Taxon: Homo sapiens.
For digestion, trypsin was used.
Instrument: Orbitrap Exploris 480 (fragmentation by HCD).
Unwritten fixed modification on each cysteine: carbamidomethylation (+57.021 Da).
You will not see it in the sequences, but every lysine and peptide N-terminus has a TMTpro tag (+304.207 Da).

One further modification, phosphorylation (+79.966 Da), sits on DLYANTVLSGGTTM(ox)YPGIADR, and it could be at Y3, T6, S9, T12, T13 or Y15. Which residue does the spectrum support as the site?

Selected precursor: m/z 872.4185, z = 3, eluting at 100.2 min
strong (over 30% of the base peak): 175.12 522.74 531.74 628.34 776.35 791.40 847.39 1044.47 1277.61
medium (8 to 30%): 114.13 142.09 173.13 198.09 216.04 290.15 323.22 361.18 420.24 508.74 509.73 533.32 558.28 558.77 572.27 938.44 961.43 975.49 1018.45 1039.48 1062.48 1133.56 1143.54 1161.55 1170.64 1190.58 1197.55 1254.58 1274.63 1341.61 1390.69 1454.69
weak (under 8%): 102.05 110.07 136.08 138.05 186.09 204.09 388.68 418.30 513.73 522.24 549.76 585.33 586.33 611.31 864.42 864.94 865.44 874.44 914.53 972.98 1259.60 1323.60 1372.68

Localized to Y3: DLY(ph)ANTVLSGGTTM(ox)YPGIADR. Ion(s) b(3) at 776.35, b(4) at 847.39 and b(5) at 961.43: match for Y3, no match for T6. Fits Y3, not S9: b(3) at 776.35, b(4) at 847.39 and b(5) at 961.43. Looking at b(3) at 776.35, b(4) at 847.39 and b(5) at 961.43, the match is with Y3, not with T12.

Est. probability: 99%
Fragment annotation: 136.08 imm Y, 175.12 y(1), 186.09 int AN, 216.04 imm Y(ph), 290.15 y(2), 361.18 y(3), 420.24 b(1), 533.32 b(2), 611.31 y(6)-NH3, 628.34 y(6), 776.35 b(3), 791.40 y(7), 847.39 b(4), 874.44 y(8)-CH4SO, 938.44 y(8), 961.43 b(5), 975.49 y(9)-CH4SO, 1039.48 y(9), 1044.47 b(6)-H2O, 1062.48 b(6), 1133.56 a(7), 1143.54 b(7)-H2O, 1161.55 b(7), 1190.58 y(12)-CH4SO, 1197.55 y(11), 1254.58 y(12), 1274.63 b(8), 1277.61 y(13)-CH4SO, 1323.60 y(13)-H2O, 1341.61 y(13), 1390.69 y(14)-CH4SO, 1454.69 y(14)